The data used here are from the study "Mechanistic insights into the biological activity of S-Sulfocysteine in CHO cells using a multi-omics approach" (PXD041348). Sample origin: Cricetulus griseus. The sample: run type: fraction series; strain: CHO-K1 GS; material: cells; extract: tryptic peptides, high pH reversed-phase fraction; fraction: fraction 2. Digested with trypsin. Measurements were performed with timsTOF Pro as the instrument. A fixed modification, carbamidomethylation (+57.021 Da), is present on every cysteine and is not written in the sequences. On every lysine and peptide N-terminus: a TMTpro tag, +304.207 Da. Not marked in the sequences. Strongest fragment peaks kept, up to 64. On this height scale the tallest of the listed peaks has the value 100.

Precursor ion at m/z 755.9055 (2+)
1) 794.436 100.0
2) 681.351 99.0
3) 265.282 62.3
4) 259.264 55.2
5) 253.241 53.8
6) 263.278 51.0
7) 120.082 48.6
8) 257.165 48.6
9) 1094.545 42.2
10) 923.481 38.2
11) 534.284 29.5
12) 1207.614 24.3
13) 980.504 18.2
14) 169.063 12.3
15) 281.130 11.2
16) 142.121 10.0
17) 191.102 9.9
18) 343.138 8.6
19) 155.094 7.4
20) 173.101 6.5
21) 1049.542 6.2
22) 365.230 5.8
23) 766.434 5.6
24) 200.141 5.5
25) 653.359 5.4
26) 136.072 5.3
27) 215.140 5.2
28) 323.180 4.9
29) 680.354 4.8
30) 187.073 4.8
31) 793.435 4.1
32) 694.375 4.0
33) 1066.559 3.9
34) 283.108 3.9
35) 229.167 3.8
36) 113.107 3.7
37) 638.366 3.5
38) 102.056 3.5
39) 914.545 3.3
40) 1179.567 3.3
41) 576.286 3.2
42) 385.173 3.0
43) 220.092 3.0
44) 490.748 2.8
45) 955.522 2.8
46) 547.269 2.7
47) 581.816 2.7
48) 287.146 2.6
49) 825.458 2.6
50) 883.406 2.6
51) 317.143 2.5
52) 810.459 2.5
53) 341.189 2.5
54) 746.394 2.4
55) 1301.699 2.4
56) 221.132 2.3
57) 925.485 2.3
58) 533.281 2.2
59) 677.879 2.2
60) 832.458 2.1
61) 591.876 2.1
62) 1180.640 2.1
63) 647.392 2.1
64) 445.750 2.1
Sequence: GGDFLEGNIITA
Confidence in the match: 99%
Calculated monoisotopic mass: 1509.8000 Da
Error: -2.3 ppm
Intensity explained: 48%
Bonds covered: 8 of 11
Neutral mass: 1509.796 Da
Interpreted peaks: y2+ at 191.102; b3+ at 534.284; b4+ at 681.351; b5+ at 794.436; b6+ at 923.481; b7+ at 980.504; b8+ at 1094.545; b9+ at 1207.614; a4+ at 653.359; internal EG at 187.073; internal IT at 215.140; E immonium at 102.056; F immonium at 120.082